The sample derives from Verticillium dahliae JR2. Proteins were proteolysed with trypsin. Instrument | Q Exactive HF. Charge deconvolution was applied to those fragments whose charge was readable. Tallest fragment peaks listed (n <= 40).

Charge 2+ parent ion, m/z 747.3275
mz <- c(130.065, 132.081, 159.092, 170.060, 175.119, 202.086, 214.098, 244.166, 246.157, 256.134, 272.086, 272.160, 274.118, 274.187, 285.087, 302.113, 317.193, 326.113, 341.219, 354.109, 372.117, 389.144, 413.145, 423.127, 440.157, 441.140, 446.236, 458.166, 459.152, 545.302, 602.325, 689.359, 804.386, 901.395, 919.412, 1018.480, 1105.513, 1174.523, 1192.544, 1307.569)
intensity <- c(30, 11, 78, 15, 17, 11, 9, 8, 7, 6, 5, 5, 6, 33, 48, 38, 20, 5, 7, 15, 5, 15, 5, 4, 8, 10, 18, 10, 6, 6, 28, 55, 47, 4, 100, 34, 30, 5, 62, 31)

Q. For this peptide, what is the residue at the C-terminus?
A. Arginine, written R.

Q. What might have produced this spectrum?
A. WDSSVDDSGVEAAR
Probability correct: 99%

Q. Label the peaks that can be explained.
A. 159.092 (immonium W) | 175.119 (y_1) | 246.157 (y_2) | 274.118 (a_2) | 302.113 (b_2) | 317.193 (y_3) | 389.144 (b_3) | 446.236 (y_4) | 458.166 (b_4-18) | 545.302 (y_5) | 602.325 (y_6) | 689.359 (y_7) | 804.386 (y_8) | 901.395 (y_9-18) | 919.412 (y_9) | 1018.480 (y_10) | 1105.513 (y_11) | 1174.523 (y_12-18) | 1192.544 (y_12) | 1307.569 (y_13)